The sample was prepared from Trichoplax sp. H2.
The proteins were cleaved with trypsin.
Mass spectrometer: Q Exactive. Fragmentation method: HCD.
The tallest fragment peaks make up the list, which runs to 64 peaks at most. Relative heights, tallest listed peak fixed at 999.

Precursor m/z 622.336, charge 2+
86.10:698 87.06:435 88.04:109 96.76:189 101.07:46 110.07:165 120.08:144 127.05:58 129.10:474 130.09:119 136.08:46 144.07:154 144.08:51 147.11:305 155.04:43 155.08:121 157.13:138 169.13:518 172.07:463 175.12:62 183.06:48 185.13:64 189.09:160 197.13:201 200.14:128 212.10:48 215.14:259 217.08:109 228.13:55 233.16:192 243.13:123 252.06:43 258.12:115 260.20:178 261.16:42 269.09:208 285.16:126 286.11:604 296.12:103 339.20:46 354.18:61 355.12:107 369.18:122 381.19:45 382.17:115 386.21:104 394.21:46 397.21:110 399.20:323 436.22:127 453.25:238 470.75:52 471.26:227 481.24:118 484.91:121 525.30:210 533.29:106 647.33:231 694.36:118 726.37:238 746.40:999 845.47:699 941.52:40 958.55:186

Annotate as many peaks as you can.
- 147.11: y1
- 260.20: y2
- 533.29: y5
- 647.33: y6
- 746.40: y7
- 845.47: y8
- 958.55: y9
- 172.07: b2
- 286.11: b3
- 399.20: b4
- 129.10: y1-18
- 130.09: y1-17
- 941.52: y9-17
- 155.04: b2-17
- 269.09: b3-17
- 381.19: b4-18
- 382.17: b4-17
- 481.24: b5-17
- 87.06: a1
- 144.08: a2
- 258.12: a3
- 189.09: int(SE-28)
- 200.14: int(NL-28)
- 215.14: int(EI-28)
- 217.08: int(SE)
- 228.13: int(NL)
- 243.13: int(EI)
- 285.16: int(GNL)
- 86.10: Imm-L/I

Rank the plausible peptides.
NGNLVVNGSEIK
Probability: 99%

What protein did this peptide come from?
Glyceraldehyde-3-phosphate dehydrogenase (TRIADDRAFT_64020, B3RZS0, Trichoplax adhaerens), residues 62 to 73.

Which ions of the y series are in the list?
y1, y2, y5, y6, y7, y8 and y9.

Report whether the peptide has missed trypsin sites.
There are none.

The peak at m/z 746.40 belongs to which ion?
For m/z 746.40, the assignment is y7: the last 7 residues (VNGSEIK), charge 1+.